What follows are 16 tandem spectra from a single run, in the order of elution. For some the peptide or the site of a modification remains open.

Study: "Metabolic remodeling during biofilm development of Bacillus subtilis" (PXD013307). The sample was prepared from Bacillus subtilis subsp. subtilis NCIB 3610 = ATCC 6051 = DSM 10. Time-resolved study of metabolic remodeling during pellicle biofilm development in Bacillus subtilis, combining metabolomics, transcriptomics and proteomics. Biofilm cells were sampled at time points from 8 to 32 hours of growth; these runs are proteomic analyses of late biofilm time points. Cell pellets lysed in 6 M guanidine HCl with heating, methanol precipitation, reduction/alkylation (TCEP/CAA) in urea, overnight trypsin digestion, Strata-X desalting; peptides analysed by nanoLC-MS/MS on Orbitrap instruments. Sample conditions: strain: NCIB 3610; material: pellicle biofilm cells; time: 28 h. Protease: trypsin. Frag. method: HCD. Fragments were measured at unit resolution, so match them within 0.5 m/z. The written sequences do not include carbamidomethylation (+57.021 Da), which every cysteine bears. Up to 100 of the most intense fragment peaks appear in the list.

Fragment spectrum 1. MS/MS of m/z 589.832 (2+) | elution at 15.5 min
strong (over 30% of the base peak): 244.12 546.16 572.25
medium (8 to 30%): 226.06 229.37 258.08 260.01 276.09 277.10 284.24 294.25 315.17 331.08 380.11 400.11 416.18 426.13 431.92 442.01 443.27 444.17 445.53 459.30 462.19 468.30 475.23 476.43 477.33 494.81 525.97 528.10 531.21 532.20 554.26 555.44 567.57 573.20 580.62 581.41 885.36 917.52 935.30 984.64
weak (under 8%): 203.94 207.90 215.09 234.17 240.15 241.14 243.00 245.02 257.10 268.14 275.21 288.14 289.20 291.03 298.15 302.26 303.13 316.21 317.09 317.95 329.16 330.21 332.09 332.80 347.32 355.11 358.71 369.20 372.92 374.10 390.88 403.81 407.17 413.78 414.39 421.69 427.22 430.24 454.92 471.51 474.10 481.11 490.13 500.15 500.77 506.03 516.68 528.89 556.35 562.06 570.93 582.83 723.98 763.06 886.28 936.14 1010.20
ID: GHVAK(+70.04)AETAPK
Probability correct: 0.80
Peak annotations:
226.06	y2-H2O
244.12	y2
276.09	b3-H2O
294.25	b3
298.15	y3-NH3
315.17	y3
416.18	y4
443.27	y8++
546.16	b5-NH3
885.36	y8
886.28	y8 isotope
917.52	b9-H2O
935.30	b9
936.14	b9 isotope
984.64	y9

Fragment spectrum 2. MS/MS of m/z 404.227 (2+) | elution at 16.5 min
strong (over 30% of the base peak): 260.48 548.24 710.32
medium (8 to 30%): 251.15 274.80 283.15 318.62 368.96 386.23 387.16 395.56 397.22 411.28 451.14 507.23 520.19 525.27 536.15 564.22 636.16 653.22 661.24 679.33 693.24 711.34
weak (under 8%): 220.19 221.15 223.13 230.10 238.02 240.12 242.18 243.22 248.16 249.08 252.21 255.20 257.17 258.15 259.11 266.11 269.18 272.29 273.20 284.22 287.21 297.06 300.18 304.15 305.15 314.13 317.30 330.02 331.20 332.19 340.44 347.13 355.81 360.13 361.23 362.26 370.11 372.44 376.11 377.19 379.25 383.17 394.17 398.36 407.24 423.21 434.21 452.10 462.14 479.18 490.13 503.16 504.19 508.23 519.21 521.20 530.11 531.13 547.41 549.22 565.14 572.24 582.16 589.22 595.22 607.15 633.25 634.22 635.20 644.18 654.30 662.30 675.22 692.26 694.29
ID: PGQQHLK
Probability correct: 0.99
Modifications: none
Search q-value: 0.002
Source protein: 1-pyrroline-5-carboxylate dehydrogenase 2 (putC, P94391)
Peak annotations:
266.11	b3-NH3
274.80	b5++
283.15	b3
394.17	b4-NH3
397.22	y3
398.36	y3 isotope
411.28	b4
520.19	a5
525.27	y4
548.24	b5
549.22	b5 isotope
653.22	y5
654.30	y5 isotope
661.24	b6
662.30	b6 isotope
710.32	y6
711.34	y6 isotope

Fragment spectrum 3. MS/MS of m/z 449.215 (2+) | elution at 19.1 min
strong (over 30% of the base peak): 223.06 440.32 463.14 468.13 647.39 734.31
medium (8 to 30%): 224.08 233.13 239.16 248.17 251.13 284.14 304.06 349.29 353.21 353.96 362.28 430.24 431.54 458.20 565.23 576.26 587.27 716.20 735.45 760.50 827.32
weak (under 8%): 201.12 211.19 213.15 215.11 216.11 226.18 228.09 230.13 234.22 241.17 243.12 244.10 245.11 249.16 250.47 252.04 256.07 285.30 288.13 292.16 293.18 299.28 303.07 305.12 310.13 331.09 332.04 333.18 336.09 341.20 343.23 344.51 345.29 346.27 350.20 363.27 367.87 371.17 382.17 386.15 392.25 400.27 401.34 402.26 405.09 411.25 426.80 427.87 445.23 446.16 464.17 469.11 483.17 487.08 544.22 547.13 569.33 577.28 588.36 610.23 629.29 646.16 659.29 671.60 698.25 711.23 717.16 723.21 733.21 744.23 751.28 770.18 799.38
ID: HTDNPWK
Probability correct: 0.98
Modifications: none
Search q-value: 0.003
Source protein: Uncharacterized protein YybN (yybN, P37490)
Peak annotations:
211.19	a2
239.16	b2
333.18	y2
336.09	b3-H2O
353.96	b3
430.24	y3
440.32	prec-H2O++
468.13	b4
469.11	b4 isotope
565.23	b5
659.29	y5
734.31	b6-NH3
735.45	b6-NH3 isotope
751.28	b6
760.50	y6

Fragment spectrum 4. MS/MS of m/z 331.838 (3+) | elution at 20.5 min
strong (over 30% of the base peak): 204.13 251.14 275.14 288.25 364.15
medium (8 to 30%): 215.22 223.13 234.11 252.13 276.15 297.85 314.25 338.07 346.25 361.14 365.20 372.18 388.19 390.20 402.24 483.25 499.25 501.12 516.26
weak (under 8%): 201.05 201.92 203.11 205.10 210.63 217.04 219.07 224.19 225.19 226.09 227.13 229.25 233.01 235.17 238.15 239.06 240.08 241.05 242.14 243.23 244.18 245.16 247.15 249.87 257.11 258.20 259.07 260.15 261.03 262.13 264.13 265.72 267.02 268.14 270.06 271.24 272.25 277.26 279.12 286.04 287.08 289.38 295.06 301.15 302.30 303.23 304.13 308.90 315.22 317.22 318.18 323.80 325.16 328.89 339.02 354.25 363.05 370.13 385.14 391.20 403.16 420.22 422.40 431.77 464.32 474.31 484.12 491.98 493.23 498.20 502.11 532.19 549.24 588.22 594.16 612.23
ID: LHLEE(-18.01)DAGK
Probability correct: 0.65
Next best: LHLEED(-18.01)AGK (confidence 0.20)
Source protein: Aspartyl/glutamyl-tRNA(Asn/Gln) amidotransferase subunit B (gatB, O30509)
Peak annotations (top candidate):
204.13	y2
223.13	a2
251.14	b2 or y5++
275.14	y3
346.25	b3-H2O
364.15	b3
365.20	b3 isotope
372.18	y7++ or y4-H2O
390.20	y4
391.20	y4 isotope
493.23	b4
501.12	y5
502.11	y5 isotope

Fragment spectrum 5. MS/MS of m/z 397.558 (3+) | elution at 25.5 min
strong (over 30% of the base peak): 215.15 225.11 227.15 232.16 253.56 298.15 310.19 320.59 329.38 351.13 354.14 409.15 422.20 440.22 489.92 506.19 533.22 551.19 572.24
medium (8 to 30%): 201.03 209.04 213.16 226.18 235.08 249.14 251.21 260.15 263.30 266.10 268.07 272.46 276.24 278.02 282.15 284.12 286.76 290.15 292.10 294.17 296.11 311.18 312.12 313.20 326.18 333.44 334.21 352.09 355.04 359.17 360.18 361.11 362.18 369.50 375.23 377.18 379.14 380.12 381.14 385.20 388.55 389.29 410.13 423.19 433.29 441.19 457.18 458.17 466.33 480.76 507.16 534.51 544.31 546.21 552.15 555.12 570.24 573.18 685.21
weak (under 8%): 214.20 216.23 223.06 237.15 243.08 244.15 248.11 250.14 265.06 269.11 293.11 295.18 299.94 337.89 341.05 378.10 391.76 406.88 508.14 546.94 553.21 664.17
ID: CVK(+70.04)NIPVYK
Probability correct: 0.90
Modifications: butyrylation on K3
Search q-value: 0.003
Source protein: Uncharacterized protein YfmG (yfmG, O34722)
Peak annotations:
232.16	a2
253.56	y4++
260.15	b2
286.76	b4++
310.19	y2 or y5++
409.15	y3
410.13	y3 isotope
458.17	b3
466.33	y7++
506.19	y4
507.16	y4 isotope
572.24	b4
573.18	b4 isotope
685.21	b5

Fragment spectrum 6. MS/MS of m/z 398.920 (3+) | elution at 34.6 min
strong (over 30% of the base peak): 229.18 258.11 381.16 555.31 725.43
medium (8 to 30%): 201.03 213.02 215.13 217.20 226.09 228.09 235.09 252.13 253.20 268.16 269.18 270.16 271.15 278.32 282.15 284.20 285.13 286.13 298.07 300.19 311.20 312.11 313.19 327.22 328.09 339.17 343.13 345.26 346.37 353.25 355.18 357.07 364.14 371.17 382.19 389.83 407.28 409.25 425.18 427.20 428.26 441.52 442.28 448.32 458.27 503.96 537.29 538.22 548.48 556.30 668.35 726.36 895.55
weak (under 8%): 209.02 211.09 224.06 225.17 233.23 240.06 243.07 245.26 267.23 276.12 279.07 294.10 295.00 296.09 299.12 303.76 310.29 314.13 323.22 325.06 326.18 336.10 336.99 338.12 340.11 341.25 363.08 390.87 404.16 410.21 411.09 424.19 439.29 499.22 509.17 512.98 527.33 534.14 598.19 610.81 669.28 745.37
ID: VAEGLGLPIK(+70.04)K
Probability correct: 0.85
Modifications: butyrylation on K10
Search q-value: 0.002
Source protein: Vegetative catalase (katA, P26901)
Peak annotations:
282.15	b3-H2O
300.19	b3
327.22	y2-H2O
339.17	b4-H2O
345.26	y2
357.07	b4
448.32	y8++
458.27	y3
512.98	y9++
527.33	b6
548.48	y10++
555.31	y4
556.30	y4 isotope
668.35	y5
669.28	y5 isotope
725.43	y6
726.36	y6 isotope
895.55	y8

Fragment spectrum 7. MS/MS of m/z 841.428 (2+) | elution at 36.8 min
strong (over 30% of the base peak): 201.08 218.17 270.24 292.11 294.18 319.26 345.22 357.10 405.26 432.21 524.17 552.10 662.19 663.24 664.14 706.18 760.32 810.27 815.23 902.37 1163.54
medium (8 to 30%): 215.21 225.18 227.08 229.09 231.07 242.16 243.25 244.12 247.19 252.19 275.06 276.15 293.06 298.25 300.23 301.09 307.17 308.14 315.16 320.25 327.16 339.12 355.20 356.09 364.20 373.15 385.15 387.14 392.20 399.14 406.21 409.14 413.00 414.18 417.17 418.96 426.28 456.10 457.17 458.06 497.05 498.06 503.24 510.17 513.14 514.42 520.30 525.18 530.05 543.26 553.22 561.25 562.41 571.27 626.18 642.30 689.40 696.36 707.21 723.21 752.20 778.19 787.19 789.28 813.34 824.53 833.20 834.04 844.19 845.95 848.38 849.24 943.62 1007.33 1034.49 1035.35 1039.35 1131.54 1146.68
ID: YKLDQGEWTEITAK
Probability correct: 0.99
Modifications: none
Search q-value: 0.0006
Source protein: Bacillopeptidase F (bpr, P16397)
Peak annotations:
218.17	y2
275.06	b2-NH3
292.11	b2
319.26	y3
387.14	b3-H2O
405.26	b3
432.21	y4
503.24	b4-NH3
520.30	b4
561.25	y5
562.41	y5 isotope
662.19	y6
760.32	y13++
848.38	y7
1034.49	y9

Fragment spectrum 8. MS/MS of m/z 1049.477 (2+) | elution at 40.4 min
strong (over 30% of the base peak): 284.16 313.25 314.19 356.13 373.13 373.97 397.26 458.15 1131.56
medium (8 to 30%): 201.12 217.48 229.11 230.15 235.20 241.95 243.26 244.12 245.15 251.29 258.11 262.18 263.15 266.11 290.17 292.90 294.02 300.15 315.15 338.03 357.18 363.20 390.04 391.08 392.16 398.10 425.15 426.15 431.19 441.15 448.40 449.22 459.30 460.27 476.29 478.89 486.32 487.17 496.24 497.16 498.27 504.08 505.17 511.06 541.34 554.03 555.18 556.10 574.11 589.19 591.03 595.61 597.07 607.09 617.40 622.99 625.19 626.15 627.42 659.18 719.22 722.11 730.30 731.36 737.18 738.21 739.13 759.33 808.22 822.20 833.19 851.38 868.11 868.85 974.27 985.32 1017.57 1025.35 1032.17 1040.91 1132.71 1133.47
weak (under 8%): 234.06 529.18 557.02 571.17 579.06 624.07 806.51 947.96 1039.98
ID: WADIMSM(+15.99)DGTENAYVLHK at M+1
Probability correct: 0.80
Next best: WADIM(+15.99)SMDGTENAYVLHK at M+1 (confidence 0.15)
Source protein: Succinate dehydrogenase flavoprotein subunit (sdhA, P08065)
Peak annotations (top candidate):
230.15	a2
258.11	b2
266.11	y2-H2O
284.16	y2
373.13	b3
373.97	b3 isotope
397.26	y3
398.10	y3 isotope
458.15	a4
486.32	b4
496.24	y4
617.40	b5
730.30	y6
806.51	y14++
851.38	b7
1039.98	prec-H2O++
1131.56	y10
1132.71	y10 isotope

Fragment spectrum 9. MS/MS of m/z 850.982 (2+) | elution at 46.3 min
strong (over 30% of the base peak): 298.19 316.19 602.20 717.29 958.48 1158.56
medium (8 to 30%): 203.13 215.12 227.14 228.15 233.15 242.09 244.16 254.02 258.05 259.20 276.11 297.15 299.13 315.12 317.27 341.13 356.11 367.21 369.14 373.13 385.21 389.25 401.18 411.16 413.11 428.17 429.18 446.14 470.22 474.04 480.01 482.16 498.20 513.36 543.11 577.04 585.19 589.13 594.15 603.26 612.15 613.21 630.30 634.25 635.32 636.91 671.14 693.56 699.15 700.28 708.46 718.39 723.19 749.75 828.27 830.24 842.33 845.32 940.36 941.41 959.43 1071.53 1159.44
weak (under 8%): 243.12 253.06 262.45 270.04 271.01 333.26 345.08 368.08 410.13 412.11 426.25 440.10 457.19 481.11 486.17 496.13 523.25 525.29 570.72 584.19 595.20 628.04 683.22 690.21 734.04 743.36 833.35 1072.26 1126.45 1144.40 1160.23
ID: TTLLNSILQN(+0.98)REGLK
Probability correct: 0.70
Next best: TTLLNSILQNR(+0.98)EGLK (confidence 0.25)
Source protein: Zinc chaperone YciC (yciC, P94400)
Peak annotations (top candidate):
203.13	b2
242.09	y2-H2O
298.19	b3-H2O
316.19	b3
401.18	a4
411.16	b4-H2O
428.17	y4-H2O
429.18	b4
446.14	y4
525.29	b5-H2O
543.11	b5
584.19	y5-H2O
602.20	y5
603.26	y5 isotope
613.21	b6-NH3
630.30	b6
636.91	y11++
693.56	y12++
717.29	y6
718.39	y6 isotope
743.36	b7
845.32	y7
941.41	y8-NH3
958.48	y8
959.43	y8 isotope
1071.53	y9
1158.56	y10
1159.44	y10 isotope

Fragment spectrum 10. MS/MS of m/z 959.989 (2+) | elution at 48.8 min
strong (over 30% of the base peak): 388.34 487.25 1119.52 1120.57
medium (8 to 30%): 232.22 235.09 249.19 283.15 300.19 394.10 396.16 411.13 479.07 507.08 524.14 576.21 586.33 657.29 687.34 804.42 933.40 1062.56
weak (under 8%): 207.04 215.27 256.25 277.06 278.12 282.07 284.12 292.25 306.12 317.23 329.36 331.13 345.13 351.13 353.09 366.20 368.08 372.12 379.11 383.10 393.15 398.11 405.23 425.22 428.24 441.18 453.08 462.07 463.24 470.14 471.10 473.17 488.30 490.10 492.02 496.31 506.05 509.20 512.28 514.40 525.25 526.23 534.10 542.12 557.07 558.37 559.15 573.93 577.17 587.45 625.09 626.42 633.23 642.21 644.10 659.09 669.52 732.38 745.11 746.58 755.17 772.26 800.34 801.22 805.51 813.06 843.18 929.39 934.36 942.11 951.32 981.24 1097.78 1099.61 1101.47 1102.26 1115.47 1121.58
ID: no reliable match

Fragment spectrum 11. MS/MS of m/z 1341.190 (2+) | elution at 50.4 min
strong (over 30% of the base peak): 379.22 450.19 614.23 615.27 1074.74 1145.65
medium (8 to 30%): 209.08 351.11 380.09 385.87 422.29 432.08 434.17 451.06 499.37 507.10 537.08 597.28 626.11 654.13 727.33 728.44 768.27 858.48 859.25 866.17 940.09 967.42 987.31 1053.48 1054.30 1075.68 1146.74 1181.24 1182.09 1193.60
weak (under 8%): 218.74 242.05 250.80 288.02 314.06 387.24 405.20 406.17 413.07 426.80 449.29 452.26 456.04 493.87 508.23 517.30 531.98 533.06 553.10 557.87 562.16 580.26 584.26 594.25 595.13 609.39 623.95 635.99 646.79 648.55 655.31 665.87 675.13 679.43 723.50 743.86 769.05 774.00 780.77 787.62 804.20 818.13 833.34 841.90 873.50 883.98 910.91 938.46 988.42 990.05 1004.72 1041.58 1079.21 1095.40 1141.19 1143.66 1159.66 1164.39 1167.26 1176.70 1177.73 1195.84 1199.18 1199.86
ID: GIAHAGFNGNNQAVIAASEMLPTQLR at M+1
Probability correct: 0.95
Modifications: none
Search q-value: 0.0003
Source protein: Septum site-determining protein MinC (minC, Q01463)
Peak annotations:
242.05	b3
288.02	y2
351.11	a4
379.22	b4
422.29	a5
432.08	b5-H2O
450.19	b5
507.10	b6
508.23	b6 isotope
517.30	y4
597.28	y5-NH3
614.23	y5
615.27	y5 isotope
626.11	a7
654.13	b7
655.31	b7 isotope
727.33	y6
728.44	y6 isotope
768.27	b8
858.48	y7
987.31	y8
988.42	y8 isotope
1053.48	b11
1074.74	y9
1075.68	y9 isotope
1145.65	y10
1146.74	y10 isotope
1164.39	b12-NH3
1181.24	b12
1182.09	b12 isotope

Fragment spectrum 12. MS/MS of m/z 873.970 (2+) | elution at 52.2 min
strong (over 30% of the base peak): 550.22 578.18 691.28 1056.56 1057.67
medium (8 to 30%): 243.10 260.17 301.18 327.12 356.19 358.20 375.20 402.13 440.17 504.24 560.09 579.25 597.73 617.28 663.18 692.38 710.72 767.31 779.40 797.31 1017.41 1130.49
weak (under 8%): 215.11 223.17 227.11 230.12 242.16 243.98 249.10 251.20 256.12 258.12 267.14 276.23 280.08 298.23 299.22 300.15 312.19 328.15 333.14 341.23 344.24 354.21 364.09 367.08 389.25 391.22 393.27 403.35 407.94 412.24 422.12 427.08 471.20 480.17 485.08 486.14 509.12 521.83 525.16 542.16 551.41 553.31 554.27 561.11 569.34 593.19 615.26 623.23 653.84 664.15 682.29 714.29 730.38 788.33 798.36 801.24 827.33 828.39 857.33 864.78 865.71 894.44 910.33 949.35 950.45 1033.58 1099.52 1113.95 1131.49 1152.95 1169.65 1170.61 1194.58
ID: EIS(-18.01)EHIPSAALIEDIK
Probability correct: 0.45
Next best: EISE(-18.01)HIPSAALIEDIK (confidence 0.35); E(-18.01)ISEHIPSAALIEDIK (confidence 0.10)
Source protein: Small ribosomal subunit protein uS9 (rpsI, P21470)
Peak annotations (top candidate):
215.11	a2
242.16	y2-H2O
243.10	b2
260.17	y2
312.19	b3
358.20	y3-NH3
375.20	y3
504.24	y4
550.22	a5
560.09	b5-H2O
561.11	b5-H2O isotope
578.18	b5
579.25	b5 isotope
617.28	y5
691.28	b6
692.38	b6 isotope
730.38	y6
788.33	b7
857.33	b8-H2O
1017.41	b10
1056.56	y10
1057.67	y10 isotope
1130.49	b11
1131.49	b11 isotope
1169.65	y11
1170.61	y11 isotope

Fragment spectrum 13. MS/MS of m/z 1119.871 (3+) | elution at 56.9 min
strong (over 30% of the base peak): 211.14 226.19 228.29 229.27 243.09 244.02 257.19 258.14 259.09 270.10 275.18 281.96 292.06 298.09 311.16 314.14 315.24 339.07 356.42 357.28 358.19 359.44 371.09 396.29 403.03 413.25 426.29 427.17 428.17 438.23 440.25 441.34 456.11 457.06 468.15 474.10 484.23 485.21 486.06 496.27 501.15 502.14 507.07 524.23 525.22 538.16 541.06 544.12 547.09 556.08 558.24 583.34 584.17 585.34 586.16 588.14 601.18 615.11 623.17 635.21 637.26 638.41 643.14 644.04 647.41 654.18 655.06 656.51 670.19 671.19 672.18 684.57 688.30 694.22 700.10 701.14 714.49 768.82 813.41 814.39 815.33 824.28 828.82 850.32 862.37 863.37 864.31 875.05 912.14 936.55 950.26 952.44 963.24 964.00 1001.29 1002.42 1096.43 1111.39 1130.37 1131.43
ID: WKENIPLANQVNQFTSVQEEWDDFYQK at M+1
Probability correct: 0.95
Modifications: none
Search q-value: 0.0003
Source protein: Probable nitronate monooxygenase (yrpB, O05413)
Peak annotations:
275.18	y2
315.24	b2
438.23	y3
558.24	b4
585.34	y4
586.16	y4 isotope
700.10	y5
952.44	b8
1001.29	y7
1130.37	y8

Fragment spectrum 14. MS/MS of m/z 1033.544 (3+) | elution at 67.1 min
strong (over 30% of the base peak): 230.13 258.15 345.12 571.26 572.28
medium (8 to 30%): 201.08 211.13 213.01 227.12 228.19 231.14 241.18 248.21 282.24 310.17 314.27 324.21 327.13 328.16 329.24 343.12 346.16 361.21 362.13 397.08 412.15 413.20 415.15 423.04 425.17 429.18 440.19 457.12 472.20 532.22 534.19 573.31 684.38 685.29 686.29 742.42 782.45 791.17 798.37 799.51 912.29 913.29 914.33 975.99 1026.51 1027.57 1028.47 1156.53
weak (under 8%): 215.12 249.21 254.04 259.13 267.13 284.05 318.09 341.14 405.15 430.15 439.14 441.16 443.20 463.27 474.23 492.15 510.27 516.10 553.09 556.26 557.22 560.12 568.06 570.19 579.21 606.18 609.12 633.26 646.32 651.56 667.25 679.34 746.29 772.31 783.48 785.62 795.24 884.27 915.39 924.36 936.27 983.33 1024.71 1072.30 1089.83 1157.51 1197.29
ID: WASLFTTLVEHTAASPETELDN(+0.98)IPILTK
Probability correct: 0.85
Modifications: deamidation on N22
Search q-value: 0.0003
Source protein: Plipastatin synthase subunit D (ppsD, P94459)
Peak annotations:
230.13	a2
248.21	y2
258.15	b2
327.13	b3-H2O
343.12	y3-H2O or y6++
345.12	b3
361.21	y3
362.13	y3 isotope
440.19	b4-H2O
474.23	y4
571.26	y5
572.28	y5 isotope
684.38	y6
742.42	y13++
782.45	y7-NH3
975.99	y18++
1027.57	y9
1028.47	y9 isotope
1156.53	y10
1157.51	y10 isotope
1197.29	y22++

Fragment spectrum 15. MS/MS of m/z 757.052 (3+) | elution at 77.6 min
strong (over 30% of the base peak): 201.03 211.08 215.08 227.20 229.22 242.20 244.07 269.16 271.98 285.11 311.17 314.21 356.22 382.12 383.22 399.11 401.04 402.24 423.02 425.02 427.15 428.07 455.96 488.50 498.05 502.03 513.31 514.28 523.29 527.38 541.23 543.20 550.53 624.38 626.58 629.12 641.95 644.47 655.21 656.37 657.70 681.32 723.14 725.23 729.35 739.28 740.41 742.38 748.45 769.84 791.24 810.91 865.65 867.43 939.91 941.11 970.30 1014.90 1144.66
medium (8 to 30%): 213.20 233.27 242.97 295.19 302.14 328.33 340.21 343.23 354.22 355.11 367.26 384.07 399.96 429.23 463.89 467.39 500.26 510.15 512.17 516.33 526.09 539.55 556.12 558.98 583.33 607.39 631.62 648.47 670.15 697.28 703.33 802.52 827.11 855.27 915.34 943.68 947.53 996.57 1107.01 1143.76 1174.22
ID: DVGQSKSYGTGDTGWLEALKR at M+1
Probability correct: 0.35
Peak annotations:
215.08	b2
271.98	b3
512.17	b10++
541.23	b11++
729.35	y6
827.11	b16++
915.34	y7

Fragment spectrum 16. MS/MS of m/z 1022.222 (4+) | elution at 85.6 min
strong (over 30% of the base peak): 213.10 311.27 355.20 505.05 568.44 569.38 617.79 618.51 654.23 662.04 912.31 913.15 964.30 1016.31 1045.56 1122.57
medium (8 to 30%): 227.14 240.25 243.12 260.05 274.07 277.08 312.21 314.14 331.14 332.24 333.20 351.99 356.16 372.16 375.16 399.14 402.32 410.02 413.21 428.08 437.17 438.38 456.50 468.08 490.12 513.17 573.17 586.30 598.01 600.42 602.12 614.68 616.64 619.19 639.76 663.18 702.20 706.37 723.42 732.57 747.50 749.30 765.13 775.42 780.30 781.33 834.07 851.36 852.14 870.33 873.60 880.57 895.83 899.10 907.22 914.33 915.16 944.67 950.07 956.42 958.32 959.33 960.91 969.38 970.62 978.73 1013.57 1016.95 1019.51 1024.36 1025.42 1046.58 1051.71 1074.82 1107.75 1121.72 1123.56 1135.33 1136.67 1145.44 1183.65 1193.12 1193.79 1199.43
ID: DSFNVVDHYTYSICGDGDLMEGISSEAASLAGHLQLGR at M+1
Probability correct: 0.40
Next best: DSFN(+0.98)VVDHYTYSICGDGDLMEGISSEAASLAGHLQLGR (confidence 0.10)
Peak annotations (top candidate):
586.30	y5
662.04	b6 or y13++
723.42	y6
780.30	y7
851.36	y8
964.30	y9 or y19++
1122.57	y11
1123.56	y11 isotope
1145.44	b20++